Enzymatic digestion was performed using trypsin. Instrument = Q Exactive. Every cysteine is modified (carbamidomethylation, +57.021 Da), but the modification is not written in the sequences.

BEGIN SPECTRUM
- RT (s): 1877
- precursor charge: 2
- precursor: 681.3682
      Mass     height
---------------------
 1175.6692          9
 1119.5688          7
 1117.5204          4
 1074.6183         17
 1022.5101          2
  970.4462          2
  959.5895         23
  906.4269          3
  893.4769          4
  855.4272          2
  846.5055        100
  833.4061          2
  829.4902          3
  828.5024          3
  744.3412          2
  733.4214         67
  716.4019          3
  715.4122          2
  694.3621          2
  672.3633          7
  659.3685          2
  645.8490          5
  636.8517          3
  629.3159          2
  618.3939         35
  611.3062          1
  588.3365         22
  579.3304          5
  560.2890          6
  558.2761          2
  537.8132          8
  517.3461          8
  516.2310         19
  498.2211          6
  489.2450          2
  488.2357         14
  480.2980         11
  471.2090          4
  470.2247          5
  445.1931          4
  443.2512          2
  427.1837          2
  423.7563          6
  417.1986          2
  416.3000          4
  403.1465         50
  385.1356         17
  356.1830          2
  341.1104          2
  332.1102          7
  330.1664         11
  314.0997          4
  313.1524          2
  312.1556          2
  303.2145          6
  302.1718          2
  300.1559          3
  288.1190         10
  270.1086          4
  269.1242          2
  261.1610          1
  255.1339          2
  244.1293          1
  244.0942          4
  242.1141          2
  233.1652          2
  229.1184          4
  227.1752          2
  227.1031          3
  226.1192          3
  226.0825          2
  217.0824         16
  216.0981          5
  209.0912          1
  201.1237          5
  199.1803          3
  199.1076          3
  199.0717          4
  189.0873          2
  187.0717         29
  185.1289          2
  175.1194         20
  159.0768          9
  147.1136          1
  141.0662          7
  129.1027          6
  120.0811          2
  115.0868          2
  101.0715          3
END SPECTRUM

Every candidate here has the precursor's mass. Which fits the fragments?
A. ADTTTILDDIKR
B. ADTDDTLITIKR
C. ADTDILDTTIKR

(C)
b and y ions with a match: 11 for A, 14 for B and 21 for C.

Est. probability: 0.99
Labelled peaks: 159.0768 a2, 175.1194 y1, 187.0717 b2, 189.0873 DT-CO internal, 199.0717 DT-H2O internal, 199.1803 IL-CO internal, 201.1237 DI-CO internal, 217.0824 DT internal, 227.1752 IL internal, 229.1184 DI internal, 270.1086 b3-H2O, 288.1190 b3, 303.2145 y2, 312.1556 TDI-H2O internal, 314.0997 DTD-H2O internal, 330.1664 TDI internal, 332.1102 DTD internal, 385.1356 b4-H2O, 403.1465 b4, 416.3000 y3, 423.7563 y7++, 443.2512 TDIL internal, 445.1931 DTDI internal, 480.2980 y8++, 488.2357 a5, 489.2450 a5 13C, 498.2211 b5-H2O, 516.2310 b5, 517.3461 y4, 537.8132 y9++, 579.3304 y10-H2O++, 588.3365 y10++, 611.3062 b6-H2O, 618.3939 y5, 629.3159 b6, 645.8490 y11++, 672.3633 precursor-H2O++, 715.4122 y6-H2O, 716.4019 y6-NH3, 733.4214 y6, 744.3412 b7, 828.5024 y7-H2O, 846.5055 y7, 959.5895 y8, 1074.6183 y9, 1175.6692 y10